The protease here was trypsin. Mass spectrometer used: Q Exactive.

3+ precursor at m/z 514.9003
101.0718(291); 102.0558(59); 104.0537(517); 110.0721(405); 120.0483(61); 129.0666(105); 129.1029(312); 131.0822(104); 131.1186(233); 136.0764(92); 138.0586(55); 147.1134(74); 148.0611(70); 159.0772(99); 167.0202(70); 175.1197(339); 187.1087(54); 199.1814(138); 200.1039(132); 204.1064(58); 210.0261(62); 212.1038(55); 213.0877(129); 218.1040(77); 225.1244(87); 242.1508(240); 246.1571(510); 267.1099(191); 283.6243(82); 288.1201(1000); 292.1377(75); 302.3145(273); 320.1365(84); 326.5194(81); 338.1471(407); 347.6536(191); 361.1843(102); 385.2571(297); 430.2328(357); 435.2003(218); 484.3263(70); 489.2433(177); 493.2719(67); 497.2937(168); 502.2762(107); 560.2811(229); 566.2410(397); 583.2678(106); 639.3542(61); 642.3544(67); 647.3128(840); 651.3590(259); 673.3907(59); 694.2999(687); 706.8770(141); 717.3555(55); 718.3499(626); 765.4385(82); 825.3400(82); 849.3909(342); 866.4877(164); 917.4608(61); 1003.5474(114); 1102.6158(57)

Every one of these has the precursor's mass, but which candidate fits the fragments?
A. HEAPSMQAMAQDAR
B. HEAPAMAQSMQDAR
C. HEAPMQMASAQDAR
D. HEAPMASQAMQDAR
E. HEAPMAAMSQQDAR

C. Compare the matched b and y ions: 9 for A, 8 for B, 17 for C, 10 for D and 10 for E.

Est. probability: 99%
Assignments:
y1	175.12
y2	246.16
y3	361.18
y4	489.24
y5	560.28
y6	647.31
y7	718.35
y8	849.39
b2	267.11
b3	338.15
b4	435.20
b4^2	218.10
b5	566.24
b5^2	283.62
b6	694.30
b6^2	347.65
b7	825.34
b3-18	320.14
internal AS-28	131.08
internal AS	159.08
internal AQ	200.10
Q immonium	101.07
E immonium	102.06
M immonium	104.05
H immonium	110.07